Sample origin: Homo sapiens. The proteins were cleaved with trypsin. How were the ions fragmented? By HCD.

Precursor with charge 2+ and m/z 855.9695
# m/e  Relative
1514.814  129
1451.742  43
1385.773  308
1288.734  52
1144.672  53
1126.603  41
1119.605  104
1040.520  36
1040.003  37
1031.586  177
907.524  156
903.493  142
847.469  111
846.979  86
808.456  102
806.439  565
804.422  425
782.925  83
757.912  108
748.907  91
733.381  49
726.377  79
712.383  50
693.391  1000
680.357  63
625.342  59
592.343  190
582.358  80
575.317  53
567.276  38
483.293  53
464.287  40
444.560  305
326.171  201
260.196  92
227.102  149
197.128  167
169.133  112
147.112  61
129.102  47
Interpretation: VPEPGSIKVPDQGFIK
P(correct): 99%
Next best: none
Chemical formula: C79H127N19O23 | Calculated mass: 1709.9352 Da | Precursor error: -6.3 ppm | Share of listed intensity explained: 87% | Backbone bonds with an ion: 12 of 15 | Protein: Small proline-rich protein 3 (SPRR3, Q9UBC9) | Residues: 109-124 | Organism: Homo sapiens | Measured neutral mass: 1709.924 Da
Fragment annotation:
y1 +K 147.112
y2 +I 260.196
y4 +GF 464.287
y5 +Q 592.343
y7 +PD 804.422
y8 +V 903.493
y9 +K 1031.586
y10 +I 1144.672
y12 +GS 1288.734
y13 +P 1385.773
y13++ 693.391
y14 +E 1514.814
y14++ 757.912
y15++ +P 806.439
b2 +VP 197.128
b3 +E 326.171
b6 +PGS 567.276
b7 +I 680.357
b8 +K 808.456
b9 +V 907.524
b11 +PD 1119.605
b14 +QGF 1451.742
b14++ 726.377
b15++ +I 782.925
y1-H2O 129.102
y5-NH3 575.317
y14-H2O++ 748.907
a2 169.133
internal PE 227.102
internal PGSIK 483.293
internal PGSIKV 582.358